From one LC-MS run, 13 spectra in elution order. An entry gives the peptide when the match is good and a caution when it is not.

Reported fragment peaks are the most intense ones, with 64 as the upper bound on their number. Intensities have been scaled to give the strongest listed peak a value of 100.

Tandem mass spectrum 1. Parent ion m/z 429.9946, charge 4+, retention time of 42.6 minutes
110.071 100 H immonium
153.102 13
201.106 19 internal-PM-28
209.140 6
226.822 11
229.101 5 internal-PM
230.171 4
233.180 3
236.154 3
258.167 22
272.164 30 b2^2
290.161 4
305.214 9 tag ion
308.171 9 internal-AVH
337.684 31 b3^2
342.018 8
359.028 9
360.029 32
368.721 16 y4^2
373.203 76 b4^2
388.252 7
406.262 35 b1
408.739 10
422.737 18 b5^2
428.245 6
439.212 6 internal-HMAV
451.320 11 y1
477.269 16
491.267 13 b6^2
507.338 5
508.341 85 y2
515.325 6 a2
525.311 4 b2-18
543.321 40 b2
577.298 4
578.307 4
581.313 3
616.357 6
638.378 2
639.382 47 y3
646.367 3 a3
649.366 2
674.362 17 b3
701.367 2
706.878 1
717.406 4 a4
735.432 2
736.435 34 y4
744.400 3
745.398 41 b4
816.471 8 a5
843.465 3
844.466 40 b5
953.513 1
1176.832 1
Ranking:
1) [TMTpro]-THMAVHPMGK[TMTpro], probability 99%
Calculated monoisotopic mass: 1715.9460 Da | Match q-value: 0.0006

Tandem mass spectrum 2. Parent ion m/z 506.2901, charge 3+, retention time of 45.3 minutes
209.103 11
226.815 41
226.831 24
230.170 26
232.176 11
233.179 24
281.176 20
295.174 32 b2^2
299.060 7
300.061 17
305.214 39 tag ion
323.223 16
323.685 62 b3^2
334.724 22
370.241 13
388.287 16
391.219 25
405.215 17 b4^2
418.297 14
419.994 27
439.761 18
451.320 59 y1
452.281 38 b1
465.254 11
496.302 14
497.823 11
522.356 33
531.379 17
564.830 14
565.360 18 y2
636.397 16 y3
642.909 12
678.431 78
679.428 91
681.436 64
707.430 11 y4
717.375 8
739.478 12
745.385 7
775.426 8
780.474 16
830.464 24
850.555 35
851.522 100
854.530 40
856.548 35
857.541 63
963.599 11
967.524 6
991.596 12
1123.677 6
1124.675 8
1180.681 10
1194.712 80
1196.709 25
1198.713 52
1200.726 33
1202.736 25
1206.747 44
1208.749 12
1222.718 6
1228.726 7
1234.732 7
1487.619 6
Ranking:
1) [TMTpro]-FHGYAANK[TMTpro] selected as M+1, probability 99%
Calculated monoisotopic mass: 1514.8491 Da | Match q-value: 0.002

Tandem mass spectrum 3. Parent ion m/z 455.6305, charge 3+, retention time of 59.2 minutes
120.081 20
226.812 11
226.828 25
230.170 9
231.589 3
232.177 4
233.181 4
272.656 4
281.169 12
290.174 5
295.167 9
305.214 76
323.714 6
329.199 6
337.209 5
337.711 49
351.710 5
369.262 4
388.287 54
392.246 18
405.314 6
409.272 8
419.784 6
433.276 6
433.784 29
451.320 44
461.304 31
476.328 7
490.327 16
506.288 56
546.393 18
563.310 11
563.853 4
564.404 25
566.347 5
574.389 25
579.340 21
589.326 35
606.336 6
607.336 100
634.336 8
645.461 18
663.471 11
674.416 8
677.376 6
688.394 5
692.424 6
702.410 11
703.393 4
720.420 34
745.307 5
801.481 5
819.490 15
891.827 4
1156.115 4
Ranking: no peptide assigned

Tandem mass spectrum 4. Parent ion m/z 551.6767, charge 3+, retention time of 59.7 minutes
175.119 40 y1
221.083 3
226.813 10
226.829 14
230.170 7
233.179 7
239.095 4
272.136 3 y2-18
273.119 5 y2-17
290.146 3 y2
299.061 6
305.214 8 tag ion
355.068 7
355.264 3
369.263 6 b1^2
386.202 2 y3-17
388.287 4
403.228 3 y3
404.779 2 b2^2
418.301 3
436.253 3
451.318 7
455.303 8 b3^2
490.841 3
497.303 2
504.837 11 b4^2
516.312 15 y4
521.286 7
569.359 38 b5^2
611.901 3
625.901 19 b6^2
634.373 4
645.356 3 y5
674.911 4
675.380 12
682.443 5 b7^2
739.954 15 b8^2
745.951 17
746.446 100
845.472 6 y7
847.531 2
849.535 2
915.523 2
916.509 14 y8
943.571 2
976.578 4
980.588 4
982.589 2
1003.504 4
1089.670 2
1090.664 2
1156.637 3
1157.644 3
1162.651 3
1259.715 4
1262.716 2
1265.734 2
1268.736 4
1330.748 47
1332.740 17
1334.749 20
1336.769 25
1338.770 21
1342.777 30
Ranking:
1) [TMTpro]-K[TMTpro]ATVELLN[Deamidated]R, probability 99%
Calculated monoisotopic mass: 1652.0118 Da | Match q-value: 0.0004

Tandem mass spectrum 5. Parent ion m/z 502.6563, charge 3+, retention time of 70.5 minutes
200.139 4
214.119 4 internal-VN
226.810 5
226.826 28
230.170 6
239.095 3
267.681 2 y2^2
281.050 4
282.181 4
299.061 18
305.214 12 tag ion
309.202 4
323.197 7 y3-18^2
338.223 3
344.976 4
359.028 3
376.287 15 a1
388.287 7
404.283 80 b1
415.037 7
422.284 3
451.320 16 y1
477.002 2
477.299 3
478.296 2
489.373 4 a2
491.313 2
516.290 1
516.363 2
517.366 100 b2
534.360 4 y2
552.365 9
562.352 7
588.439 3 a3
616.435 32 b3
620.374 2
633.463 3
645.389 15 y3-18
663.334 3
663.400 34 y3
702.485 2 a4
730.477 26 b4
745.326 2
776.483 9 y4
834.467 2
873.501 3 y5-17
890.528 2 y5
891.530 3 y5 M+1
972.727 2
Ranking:
1) [TMTpro]-VIVNLET[Dehydrated]K[TMTpro], probability 45%
2) [TMTpro]-VIVNLE[Dehydrated]TK[TMTpro], probability 40%

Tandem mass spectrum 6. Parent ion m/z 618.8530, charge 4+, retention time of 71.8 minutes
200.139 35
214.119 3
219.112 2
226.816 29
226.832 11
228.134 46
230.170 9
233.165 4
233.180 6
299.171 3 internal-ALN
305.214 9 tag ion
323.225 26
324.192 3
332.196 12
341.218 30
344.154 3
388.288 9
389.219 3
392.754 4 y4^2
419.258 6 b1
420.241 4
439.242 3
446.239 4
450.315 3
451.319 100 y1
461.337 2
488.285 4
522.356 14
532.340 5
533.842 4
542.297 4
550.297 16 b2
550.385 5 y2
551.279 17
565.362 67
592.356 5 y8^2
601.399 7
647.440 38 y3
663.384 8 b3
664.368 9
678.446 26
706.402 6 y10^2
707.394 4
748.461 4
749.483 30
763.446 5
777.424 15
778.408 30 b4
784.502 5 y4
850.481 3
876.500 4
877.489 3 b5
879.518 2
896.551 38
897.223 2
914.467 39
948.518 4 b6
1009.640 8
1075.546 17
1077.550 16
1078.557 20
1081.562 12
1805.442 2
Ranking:
1) [TMTpro]-NMIN[Deamidated]VALNNGTLQHPVK[TMTpro], probability 70%
2) [TMTpro]-N[Deamidated]MINVALNNGTLQHPVK[TMTpro], probability 15%

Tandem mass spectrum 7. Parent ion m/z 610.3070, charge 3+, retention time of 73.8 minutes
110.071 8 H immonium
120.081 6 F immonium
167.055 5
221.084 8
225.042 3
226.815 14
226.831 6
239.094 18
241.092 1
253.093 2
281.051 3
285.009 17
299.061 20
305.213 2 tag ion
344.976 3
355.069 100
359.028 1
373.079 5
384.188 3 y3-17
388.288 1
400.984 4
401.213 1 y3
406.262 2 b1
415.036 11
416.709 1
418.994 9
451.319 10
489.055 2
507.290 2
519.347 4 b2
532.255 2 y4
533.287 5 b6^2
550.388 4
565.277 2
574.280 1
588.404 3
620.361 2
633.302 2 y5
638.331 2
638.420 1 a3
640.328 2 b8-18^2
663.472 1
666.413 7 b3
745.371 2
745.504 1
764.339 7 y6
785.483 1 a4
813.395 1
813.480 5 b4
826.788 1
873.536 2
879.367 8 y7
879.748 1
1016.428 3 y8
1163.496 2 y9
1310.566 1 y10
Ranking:
1) [TMTpro]-TIFFHDMTMPER, probability 99%
Calculated monoisotopic mass: 1827.8973 Da | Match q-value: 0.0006

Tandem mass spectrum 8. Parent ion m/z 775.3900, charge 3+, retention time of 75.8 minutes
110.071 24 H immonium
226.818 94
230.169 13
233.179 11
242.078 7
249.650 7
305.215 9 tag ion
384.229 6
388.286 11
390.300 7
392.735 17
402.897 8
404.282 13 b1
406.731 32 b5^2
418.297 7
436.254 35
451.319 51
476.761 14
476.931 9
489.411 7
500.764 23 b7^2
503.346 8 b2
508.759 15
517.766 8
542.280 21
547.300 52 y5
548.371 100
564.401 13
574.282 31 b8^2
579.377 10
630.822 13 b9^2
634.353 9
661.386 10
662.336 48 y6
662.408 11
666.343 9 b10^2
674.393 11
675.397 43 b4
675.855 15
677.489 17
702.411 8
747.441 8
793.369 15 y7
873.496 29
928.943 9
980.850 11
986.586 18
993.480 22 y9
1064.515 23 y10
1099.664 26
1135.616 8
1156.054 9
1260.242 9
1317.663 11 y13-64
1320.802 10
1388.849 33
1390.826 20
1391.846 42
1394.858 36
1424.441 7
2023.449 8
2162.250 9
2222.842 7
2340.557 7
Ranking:
1) [TMTpro]-VVGDHMGM[Oxidation]LATVMN[Deamidated]GLAMR, probability 75%
2) [TMTpro]-VVGDHM[Oxidation]GMLATVMN[Deamidated]GLAMR, probability 25%

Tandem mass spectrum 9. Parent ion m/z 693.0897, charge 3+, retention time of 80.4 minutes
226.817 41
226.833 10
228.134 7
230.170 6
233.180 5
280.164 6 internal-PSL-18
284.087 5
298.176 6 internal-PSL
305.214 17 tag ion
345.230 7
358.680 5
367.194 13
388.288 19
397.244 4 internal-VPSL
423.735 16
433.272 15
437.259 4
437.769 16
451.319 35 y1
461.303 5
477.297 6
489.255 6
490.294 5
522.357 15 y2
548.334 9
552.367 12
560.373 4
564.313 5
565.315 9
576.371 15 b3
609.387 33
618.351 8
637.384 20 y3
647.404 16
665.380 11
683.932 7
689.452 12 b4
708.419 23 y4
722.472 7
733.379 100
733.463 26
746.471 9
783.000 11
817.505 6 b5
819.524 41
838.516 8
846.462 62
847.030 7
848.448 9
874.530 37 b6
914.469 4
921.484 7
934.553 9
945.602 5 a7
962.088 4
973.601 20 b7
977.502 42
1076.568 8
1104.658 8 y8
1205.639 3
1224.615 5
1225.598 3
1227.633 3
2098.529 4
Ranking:
1) [TMTpro]-TLGIQGVPSLVAN[Deamidated]AK[TMTpro], probability 99%
Calculated monoisotopic mass: 2076.2440 Da | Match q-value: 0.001

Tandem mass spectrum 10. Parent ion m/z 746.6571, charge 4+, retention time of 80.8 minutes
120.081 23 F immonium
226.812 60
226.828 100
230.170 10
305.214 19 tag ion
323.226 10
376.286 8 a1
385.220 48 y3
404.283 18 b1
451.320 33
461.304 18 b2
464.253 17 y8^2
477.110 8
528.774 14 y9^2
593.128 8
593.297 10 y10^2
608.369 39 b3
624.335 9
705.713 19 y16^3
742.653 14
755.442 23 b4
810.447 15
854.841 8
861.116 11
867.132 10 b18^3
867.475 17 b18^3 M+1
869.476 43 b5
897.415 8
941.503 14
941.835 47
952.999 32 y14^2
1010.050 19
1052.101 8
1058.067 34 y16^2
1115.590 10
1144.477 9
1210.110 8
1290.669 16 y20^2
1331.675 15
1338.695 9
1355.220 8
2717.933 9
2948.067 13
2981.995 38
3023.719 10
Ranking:
1) [TMTpro]-VGFFNPIASEK[TMTpro]EEGTRLDLD[Dehydrated]R, probability 85%
Calculated monoisotopic mass: 2982.6060 Da | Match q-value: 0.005

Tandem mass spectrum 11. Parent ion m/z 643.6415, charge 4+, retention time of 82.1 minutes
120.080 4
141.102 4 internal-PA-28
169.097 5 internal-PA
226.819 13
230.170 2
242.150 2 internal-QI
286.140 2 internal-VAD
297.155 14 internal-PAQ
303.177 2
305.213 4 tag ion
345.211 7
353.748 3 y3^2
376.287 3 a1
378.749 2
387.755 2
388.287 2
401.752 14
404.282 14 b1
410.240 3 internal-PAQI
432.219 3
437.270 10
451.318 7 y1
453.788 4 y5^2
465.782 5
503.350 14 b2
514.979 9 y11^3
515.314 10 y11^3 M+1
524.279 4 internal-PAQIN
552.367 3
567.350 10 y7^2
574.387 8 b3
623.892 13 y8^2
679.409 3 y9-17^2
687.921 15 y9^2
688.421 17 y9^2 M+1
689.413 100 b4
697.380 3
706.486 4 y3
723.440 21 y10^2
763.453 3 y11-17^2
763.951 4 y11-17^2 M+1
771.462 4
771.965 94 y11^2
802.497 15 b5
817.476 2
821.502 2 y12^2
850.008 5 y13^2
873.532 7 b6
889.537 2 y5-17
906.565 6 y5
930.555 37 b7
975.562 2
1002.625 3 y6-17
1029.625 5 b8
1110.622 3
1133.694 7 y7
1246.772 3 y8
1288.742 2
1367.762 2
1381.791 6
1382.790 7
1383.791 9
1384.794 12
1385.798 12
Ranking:
1) [TMTpro]-VVADIAGVPAQINIAEVRK[TMTpro], probability 99%
Calculated monoisotopic mass: 2570.5405 Da | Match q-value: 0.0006

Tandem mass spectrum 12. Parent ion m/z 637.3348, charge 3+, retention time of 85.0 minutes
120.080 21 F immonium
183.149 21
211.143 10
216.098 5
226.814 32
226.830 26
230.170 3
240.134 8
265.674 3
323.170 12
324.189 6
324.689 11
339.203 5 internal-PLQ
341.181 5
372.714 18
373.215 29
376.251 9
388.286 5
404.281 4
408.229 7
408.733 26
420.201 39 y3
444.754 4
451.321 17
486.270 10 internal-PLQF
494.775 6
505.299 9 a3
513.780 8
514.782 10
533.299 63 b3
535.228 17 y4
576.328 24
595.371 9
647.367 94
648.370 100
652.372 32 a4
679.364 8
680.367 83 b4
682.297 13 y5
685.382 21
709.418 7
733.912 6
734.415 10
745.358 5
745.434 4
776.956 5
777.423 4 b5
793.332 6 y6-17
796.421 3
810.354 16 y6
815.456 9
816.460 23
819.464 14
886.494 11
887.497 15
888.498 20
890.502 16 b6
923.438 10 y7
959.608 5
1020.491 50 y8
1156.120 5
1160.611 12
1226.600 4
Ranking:
1) [TMTpro]-GGNFPLPLQFN[Deamidated]NMR, probability 99%
Calculated monoisotopic mass: 1908.9841 Da | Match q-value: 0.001

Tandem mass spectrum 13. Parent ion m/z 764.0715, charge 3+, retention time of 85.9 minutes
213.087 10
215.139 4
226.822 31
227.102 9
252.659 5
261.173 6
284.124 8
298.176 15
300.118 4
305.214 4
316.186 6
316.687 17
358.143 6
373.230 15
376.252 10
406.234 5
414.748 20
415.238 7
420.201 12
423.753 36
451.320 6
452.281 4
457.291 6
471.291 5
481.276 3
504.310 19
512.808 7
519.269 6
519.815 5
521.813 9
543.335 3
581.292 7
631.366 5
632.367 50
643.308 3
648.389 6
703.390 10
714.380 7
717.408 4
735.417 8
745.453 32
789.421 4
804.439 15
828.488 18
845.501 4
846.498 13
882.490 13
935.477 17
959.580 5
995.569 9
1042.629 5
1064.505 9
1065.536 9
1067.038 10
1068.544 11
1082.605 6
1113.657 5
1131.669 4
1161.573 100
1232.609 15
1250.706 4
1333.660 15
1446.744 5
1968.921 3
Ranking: unidentified

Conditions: enzyme=trypsin. The mass spectrometer used for acquisition was Orbitrap Fusion Lumos.